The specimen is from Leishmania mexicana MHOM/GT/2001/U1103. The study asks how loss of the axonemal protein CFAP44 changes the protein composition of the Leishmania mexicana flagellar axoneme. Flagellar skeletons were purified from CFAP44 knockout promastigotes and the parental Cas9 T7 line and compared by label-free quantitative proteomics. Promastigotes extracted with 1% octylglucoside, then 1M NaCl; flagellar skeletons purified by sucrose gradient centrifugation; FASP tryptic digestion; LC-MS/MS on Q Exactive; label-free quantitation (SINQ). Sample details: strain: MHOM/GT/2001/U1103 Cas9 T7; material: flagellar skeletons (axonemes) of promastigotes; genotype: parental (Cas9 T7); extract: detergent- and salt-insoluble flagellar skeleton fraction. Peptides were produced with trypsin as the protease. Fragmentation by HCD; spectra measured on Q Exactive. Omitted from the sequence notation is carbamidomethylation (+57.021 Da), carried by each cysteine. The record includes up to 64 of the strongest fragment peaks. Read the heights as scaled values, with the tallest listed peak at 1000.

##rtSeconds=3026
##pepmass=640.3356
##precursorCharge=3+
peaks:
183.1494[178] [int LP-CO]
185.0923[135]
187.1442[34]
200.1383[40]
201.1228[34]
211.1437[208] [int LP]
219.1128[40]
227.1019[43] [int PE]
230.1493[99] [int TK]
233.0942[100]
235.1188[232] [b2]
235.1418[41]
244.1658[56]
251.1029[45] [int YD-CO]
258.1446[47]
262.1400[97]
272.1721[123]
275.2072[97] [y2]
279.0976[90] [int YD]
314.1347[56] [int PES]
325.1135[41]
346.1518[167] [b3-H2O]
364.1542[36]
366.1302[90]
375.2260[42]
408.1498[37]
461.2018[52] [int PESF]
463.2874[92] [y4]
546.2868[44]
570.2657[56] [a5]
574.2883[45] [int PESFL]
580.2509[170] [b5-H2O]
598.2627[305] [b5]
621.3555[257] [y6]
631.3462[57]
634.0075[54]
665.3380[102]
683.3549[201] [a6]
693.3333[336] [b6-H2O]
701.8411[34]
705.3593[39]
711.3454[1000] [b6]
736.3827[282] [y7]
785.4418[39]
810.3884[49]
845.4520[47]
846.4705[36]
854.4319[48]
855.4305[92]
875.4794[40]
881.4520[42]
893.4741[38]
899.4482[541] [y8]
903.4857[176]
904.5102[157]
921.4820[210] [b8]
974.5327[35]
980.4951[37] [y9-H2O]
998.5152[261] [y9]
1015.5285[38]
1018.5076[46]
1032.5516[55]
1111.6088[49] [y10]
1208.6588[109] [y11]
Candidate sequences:
1. HPESFLPLVYDGTSTKK [99%]
PTMs: none | Calculated monoisotopic mass: 1917.9836 Da | Precursor mass error: +0.7 ppm | Bond coverage: 10 of 16 | Taxon: Leishmania mexicana | Measured neutral mass: 1917.985 Da | Residues whose order the peaks leave open: H1-P2, E3-F5, G12-T13, S14-T15